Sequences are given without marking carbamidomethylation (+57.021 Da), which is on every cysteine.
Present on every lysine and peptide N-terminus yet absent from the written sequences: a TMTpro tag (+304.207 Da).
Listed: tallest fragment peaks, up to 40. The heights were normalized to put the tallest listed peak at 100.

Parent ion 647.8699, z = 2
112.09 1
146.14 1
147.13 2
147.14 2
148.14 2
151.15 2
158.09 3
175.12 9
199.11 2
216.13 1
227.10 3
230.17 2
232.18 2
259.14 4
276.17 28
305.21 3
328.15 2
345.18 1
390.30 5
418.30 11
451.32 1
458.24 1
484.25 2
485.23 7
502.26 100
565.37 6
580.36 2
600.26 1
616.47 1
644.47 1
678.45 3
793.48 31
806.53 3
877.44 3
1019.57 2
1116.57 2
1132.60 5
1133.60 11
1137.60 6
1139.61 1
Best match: IFLDPETR (99%)
Mods: only the fixed ones
Elemental formula: C53[13C]7H96N12[15N]2O17
Precursor mass error: -0.1 ppm
Bond coverage: 6 of 7
Protein's organism: Mus musculus
Measured neutral mass: 1293.725 Da
Residues the ladder does not order: P5-E6
Peaks accounted for: 112.09 [Imm-R-NH3] | 158.09 [y1-NH3+] | 175.12 [y1+] | 199.11 [PE-CO internal] | 227.10 [PE internal] | 259.14 [y2-NH3+] | 276.17 [y2+] | 305.21 [whole tag] | 328.15 [PET internal] | 390.30 [a1+] | 418.30 [b1+] | 484.25 [y4-H2O+] | 485.23 [y4-NH3+] | 502.26 [y4+] | 565.37 [b2+] | 600.26 [y5-NH3+] | 678.45 [b3+] | 793.48 [b4+] | 877.44 [y7+] | 1019.57 [b6+]

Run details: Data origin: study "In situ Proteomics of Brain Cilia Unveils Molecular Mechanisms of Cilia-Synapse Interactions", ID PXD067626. Species of origin: Mus musculus. The sample: extract: streptavidin-enriched biotinylated proteins; fraction: fraction 6. Proteolytic enzyme: trypsin. Peptide fragmentation: HCD.